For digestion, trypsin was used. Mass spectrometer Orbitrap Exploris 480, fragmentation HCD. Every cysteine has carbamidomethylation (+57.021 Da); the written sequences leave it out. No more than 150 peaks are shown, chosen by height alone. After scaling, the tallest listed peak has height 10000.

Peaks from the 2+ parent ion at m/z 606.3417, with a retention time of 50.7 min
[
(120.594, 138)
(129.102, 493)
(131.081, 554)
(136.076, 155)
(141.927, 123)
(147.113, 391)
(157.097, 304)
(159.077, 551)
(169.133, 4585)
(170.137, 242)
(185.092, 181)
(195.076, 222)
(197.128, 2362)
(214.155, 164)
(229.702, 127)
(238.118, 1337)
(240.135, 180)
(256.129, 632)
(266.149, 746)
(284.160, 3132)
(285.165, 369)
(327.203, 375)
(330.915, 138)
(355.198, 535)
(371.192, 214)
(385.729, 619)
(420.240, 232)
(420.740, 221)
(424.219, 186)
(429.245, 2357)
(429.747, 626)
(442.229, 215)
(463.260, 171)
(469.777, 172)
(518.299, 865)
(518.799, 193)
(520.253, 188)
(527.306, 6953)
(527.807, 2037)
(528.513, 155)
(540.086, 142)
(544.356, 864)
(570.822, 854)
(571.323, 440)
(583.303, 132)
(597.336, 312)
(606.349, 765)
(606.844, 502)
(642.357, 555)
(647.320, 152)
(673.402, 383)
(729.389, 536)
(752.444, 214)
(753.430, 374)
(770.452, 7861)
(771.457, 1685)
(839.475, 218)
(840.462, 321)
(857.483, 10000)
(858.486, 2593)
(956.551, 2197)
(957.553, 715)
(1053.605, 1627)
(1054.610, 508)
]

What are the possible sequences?
ASPVSPELRQK (confidence 99%)

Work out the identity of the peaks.
129.102 y1-H2O, 131.081 a2, 147.113 y1, 157.097 int SP-CO, 159.077 b2, 169.133 int PV-CO, 170.137 int PV-CO isotope, 185.092 int SP, 197.128 int PV, 238.118 b3-H2O, 256.129 b3, 266.149 int SPV-H2O, 284.160 int SPV, 285.165 int RQ, 327.203 a4, 355.198 b4, 371.192 int SPVS, 385.729 y6 2+, 420.240 y7-H2O 2+, 420.740 y7-H2O 2+ isotope, 424.219 b5-H2O, 429.245 y7 2+, 429.747 y7 2+ isotope, 442.229 b5, 469.777 y8-H2O 2+, 518.299 y9-H2O 2+, 518.799 y9-H2O 2+ isotope, 527.306 y9 2+, 527.807 y9 2+ isotope, 544.356 y4, 570.822 y10 2+, 571.323 y10 2+ isotope, 597.336 precursor-H2O 2+, 673.402 y5, 752.444 y6-H2O, 753.430 y6-NH3, 770.452 y6, 771.457 y6 isotope, 839.475 y7-H2O, 840.462 y7-NH3, 857.483 y7, 858.486 y7 isotope, 956.551 y8, 957.553 y8 isotope, 1053.605 y9, 1054.610 y9 isotope

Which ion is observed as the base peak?
At m/z 857.483: y7, corresponding to the last 7 residues (SPELRQK), charge 1+.